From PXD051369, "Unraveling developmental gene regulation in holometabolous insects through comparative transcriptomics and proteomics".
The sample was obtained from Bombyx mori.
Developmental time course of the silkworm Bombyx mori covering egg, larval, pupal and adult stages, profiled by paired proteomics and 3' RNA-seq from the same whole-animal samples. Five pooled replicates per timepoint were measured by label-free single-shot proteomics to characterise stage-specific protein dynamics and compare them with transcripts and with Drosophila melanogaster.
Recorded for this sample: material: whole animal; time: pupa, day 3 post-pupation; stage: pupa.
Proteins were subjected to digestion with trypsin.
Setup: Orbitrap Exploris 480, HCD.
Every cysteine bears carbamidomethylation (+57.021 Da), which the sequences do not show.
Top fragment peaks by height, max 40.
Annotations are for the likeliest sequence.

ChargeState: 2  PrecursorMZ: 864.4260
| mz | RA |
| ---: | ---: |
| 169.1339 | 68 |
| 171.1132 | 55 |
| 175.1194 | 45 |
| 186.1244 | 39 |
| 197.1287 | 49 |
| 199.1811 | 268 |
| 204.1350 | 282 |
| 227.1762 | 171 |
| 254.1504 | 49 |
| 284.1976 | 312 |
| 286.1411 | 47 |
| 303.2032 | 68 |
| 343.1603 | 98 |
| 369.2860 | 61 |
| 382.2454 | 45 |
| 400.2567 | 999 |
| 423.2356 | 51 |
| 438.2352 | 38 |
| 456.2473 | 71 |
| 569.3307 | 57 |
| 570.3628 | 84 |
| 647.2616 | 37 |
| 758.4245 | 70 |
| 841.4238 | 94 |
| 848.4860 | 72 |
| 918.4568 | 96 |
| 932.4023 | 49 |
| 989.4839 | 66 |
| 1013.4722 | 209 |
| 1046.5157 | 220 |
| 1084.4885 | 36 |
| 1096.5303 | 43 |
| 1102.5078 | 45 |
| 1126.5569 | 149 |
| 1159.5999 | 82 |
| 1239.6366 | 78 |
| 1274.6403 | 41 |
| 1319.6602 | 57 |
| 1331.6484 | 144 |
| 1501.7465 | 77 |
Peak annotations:
y(1)+ 175.1194
y(3)+ 423.2356
y(7)+ 841.4238
y(9)+ 1013.4722
y(10)+ 1126.5569
y(11)+ 1239.6366
Assignment: AGMTQLLGDGFVDTFR
Reliability: 90%
Molecular formula: C76H118N20O24S
Calculated mass: 1726.8349 Da
Cleavages seen: 6 of 15
Protein match: DNA-(apurinic or apyrimidinic site) endonuclease (101739740, A0A8R1WKP2)
Species: Bombyx mori
Observed mass: 1726.837 Da
Probably mixed in: ILGLGDLGACGMGIPVGK (2+, m/z 864.47): y(2)+ 204.1350, b(2)+ 227.1762, b(3)+ 284.1976, y(3)+ 303.2032, y(4)+ 400.2567, b(6)+ 569.3307, y(6)+ 570.3628, y(8)+ 758.4245, y(9)+ 918.4568, y(11)+ 1046.5157, y(12)+ 1159.5999, y(14)+ 1331.6484, y(16)+ 1501.7465